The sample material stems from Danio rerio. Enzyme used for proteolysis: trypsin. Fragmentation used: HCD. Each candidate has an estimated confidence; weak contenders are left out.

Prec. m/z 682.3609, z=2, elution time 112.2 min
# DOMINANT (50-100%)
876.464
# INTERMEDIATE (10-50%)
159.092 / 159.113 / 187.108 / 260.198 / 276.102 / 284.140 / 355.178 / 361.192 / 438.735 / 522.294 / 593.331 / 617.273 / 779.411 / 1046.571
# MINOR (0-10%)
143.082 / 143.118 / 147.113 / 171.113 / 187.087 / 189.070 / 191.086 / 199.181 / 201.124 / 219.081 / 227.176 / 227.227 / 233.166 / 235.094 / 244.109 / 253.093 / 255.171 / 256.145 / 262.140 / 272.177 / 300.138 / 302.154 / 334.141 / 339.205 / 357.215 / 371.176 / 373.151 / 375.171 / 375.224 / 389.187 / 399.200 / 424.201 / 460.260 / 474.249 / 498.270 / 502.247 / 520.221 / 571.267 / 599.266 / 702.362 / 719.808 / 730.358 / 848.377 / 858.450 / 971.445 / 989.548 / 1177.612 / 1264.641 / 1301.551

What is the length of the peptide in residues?
12 amino acid residues.

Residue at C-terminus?
Lysine, written K.

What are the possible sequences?
VSMGLPWAFDLK (confident)

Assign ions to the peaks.
147.113 [y1], 260.198 [y2], 375.224 [y3], 522.294 [y4], 593.331 [y5], 779.411 [y6], 876.464 [y7], 438.735 [y7++], 989.548 [y8], 1046.571 [y9], 1177.612 [y10], 1264.641 [y11], 187.108 [b2], 375.171 [b4], 357.215 [y3-H2O], 858.450 [y7-H2O], 300.138 [b3-H2O], 159.113 [a2], 143.118 [internal-GL-CO], 171.113 [internal-GL], 189.070 [internal-MG], 191.086 [internal-SM-CO], 219.081 [internal-SM], 256.145 [internal-PW-CO], 276.102 [internal-SMG], 284.140 [internal-PW], 302.154 [internal-MGL], 334.141 [internal-AFD], 355.178 [internal-PWA], 389.187 [internal-SMGL], 502.247 [internal-PWAF], 520.221 [internal-WAFD], 617.273 [internal-PWAFD], 730.358 [internal-PWAFDL], 159.092 [immonium W]